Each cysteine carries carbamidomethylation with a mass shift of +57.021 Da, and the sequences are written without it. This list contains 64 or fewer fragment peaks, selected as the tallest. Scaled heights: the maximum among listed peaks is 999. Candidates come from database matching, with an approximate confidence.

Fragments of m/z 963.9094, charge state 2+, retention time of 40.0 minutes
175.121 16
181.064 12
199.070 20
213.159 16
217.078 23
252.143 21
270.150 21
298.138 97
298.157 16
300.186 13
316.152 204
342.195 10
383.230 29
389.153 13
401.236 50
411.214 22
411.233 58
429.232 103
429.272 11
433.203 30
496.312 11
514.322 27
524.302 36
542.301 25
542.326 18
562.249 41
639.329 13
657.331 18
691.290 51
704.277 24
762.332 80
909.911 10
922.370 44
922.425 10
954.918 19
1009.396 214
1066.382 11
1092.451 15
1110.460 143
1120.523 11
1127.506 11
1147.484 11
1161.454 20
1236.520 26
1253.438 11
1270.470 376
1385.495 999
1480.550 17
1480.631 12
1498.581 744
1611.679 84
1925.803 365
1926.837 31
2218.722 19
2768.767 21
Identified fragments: 175.121 (y1) | 199.070 (b2-H2O) | 213.159 (VI internal) | 217.078 (b2) | 298.138 (b3-H2O) | 316.152 (b3) | 389.153 (LDC internal) | 429.232 (b4) | 433.203 (y3) | 514.322 (a5) | 524.302 (b5-H2O) | 542.326 (b5) | 562.249 (y4) | 639.329 (b6-H2O) | 691.290 (y5) | 762.332 (y6) | 922.370 (y7) | 954.918 (parent-H2O(2+)) | 1009.396 (y8) | 1147.484 (b10-H2O) | 1236.520 (b11) | 1253.438 (y10-NH3) | 1270.470 (y10) | 1385.495 (y11) | 1480.550 (y12-H2O) | 1498.581 (y12) | 1611.679 (y13)
Match: ESVILDCTSCAEEEER - secure
Modifications: only the fixed ones; Theoretical neutral mass: 1925.7983 Da; Precursor mass error: +3.1 ppm; Explained intensity: 77%; Backbone bonds with an ion: 12 of 15; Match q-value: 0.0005

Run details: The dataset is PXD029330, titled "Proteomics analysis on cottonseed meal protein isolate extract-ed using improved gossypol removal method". Species of origin: Gossypium hirsutum. Alkaline protein extraction and acid precipitation, then 0.34 M phosphoric acid in 95% ethanol gossypol removal. Filter-based trypsin digestion. Nano-LC C18, 75 min gradient, TripleTOF 6600 data-dependent acquisition, top 30 precursors. Recorded for this sample: material: cottonseed meal protein isolate; treatment: gossypol removal (phosphoric acid in ethanol). Digested with trypsin. The mass spectrometer was TripleTOF 6600.